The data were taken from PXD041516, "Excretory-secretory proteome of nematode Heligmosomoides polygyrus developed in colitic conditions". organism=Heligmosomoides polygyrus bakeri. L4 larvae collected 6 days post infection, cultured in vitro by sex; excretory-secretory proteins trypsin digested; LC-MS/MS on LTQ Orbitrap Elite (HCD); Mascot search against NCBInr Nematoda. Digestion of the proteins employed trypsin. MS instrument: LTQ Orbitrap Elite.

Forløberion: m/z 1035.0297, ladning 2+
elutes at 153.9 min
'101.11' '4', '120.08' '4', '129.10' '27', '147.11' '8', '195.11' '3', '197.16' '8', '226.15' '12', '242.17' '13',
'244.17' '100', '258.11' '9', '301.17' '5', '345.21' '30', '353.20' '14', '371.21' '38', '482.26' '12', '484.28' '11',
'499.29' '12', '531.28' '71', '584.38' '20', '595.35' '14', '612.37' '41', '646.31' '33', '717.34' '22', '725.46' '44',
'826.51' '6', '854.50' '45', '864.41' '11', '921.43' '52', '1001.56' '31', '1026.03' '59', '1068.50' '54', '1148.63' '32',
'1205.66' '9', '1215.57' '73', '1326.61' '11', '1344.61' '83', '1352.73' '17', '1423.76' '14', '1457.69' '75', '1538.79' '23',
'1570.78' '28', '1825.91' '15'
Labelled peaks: {"y1 +K": 147.11, "y2 +P": 244.17, "y3 +T": 345.21, "y5 +GE": 531.28, "y6 +N[Deamidated]": 646.31, "y7 +A": 717.34, "y8 +F": 864.41, "y9 +G": 921.43, "y10 +F": 1068.50, "y11 +F": 1215.57, "y12 +E": 1344.61, "y13 +L": 1457.69, "y14 +L": 1570.78, "b4": 499.29, "b5 +L": 612.37, "b6 +L": 725.46, "b7 +E": 854.50, "b8 +F": 1001.56, "b9 +F": 1148.63, "b10 +G": 1205.66, "b11 +F": 1352.73, "b12 +A": 1423.76, "b13 +N[Deamidated]": 1538.79, "b16 +GET": 1825.91, "y1-H2O": 129.10, "y2-H2O": 226.15, "y12-H2O": 1326.61, "b4-NH3": 482.26, "b5-NH3": 595.35, "a1": 101.11, "a5": 584.38, "precursor-H2O++": 1026.03, "int EQ": 258.11, "int LEQL": 484.28, "immonium F": 120.08}
Ranking:
1. KLEQLLEFFGFAN[Deamidated]GETPK | 99%
Chemical formula: C97H145N21O29 | Calculated mass: 2068.0517 Da | Precursor error: -3.3 ppm | Explained intensity: 93% | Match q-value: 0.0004 | Protein match: C-type lectin domain-containing protein (HPBE_LOCUS14505, A0A3P7ZD72) | Protein positions: 280-297 | Organism: Heligmosomoides polygyrus | Order not shown by the fragments: K1-Q4, G14-E15